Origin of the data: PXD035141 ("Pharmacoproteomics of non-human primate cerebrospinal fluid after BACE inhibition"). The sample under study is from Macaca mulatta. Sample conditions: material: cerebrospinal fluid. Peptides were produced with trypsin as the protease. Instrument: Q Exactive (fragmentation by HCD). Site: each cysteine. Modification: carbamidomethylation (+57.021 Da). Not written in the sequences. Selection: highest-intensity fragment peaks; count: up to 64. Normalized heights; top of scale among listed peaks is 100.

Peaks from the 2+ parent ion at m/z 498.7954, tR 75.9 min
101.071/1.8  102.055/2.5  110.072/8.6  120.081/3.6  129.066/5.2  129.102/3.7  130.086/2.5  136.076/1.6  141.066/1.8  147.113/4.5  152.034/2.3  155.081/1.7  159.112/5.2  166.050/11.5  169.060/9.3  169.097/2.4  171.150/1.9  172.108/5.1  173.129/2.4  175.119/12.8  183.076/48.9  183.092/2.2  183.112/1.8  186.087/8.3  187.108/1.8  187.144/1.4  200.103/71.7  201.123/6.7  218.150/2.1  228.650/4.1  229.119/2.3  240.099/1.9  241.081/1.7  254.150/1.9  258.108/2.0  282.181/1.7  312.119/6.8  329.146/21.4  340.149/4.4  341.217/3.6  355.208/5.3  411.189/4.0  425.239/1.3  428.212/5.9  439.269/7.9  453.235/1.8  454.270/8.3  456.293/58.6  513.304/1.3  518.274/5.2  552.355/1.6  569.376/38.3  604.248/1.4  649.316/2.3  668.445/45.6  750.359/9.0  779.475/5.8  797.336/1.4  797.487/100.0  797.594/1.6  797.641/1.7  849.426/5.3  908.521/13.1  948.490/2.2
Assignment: AQEVLPAIR (99%)
Theoretical neutral mass: 995.5764 Da
Observed mass: 995.576 Da
Residues the ladder does not order: A1-Q2, P6-I8
Fragment annotation: 101.07 (immonium Q), 102.06 (immonium E), 169.10 (internal PA), 172.11 (a2), 175.12 (y1), 183.08 (b2-NH3), 200.10 (b2), 201.12 (internal EV-CO), 228.65 (y4^2), 229.12 (internal EV), 240.10 (internal QE-H2O), 258.11 (internal QE), 282.18 (internal LPA), 312.12 (b3-NH3), 329.15 (b3), 411.19 (b4-NH3), 428.21 (b4), 439.27 (y4-NH3), 454.27 (y8-H2O^2), 456.29 (y4), 552.36 (y5-NH3), 569.38 (y5), 668.45 (y6), 779.48 (y7-H2O), 797.49 (y7), 908.52 (y8-NH3)
Likely interfering peptide: GQGTLSVVTMYHAK [z=3] - 147.11 (y1), 186.09 (b2), 218.15 (y2), 355.21 (y3), 518.27 (y4), 649.32 (y5), 750.36 (y6), 849.43 (y7), 948.49 (y8)